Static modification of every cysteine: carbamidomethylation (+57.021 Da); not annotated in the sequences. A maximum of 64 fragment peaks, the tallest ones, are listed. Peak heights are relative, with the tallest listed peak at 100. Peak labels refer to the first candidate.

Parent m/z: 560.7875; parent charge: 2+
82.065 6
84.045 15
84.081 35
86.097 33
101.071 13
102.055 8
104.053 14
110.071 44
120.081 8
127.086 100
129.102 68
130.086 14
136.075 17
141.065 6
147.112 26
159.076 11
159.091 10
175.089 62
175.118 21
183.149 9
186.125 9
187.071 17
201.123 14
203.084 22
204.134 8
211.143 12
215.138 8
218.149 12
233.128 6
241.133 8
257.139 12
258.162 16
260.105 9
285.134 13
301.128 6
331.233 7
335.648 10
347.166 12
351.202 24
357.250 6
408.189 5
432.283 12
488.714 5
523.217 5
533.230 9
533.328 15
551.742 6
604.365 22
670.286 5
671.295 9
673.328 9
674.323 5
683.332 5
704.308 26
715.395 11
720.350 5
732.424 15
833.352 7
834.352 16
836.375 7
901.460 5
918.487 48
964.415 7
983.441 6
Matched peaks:
* 84.045 = imm E-H2O
* 84.081 = imm K-NH3
* 86.097 = imm L/I
* 101.071 = imm Q
* 102.055 = imm E
* 104.053 = imm M
* 129.102 = y1-H2O
* 130.086 = y1-NH3
* 147.112 = y1
* 175.089 = a2
* 201.123 = y2-NH3
* 203.084 = b2
* 218.149 = y2
* 258.162 = y5-H2O++
* 260.105 = b3
* 331.233 = y3
* 432.283 = y4
* 533.328 = y5
* 604.365 = y6
* 715.395 = y7-NH3
* 732.424 = y7
* 901.460 = y9-NH3
* 918.487 = y9
Matches: {"AMGEQATTLAK": "confident"}
Chemical formula: C46H81N13O17S
Theoretical neutral mass: 1119.5594 Da
Cleavages seen: 9 of 10
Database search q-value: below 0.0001
From protein: propionyl-CoA carboxylase (MEDL_16822, A0A8S3R5Q7)
Residues: 268-278
Species: Mytilus edulis
Order not shown by the fragments: A1-M2

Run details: The biological material was derived from Mytilus edulis. Experimental condition: material: digestive gland mitochondria; extract: phosphoprotein enrichment; treatment: normoxic control. The proteins underwent trypsin digestion. The measurements were made on Q Exactive.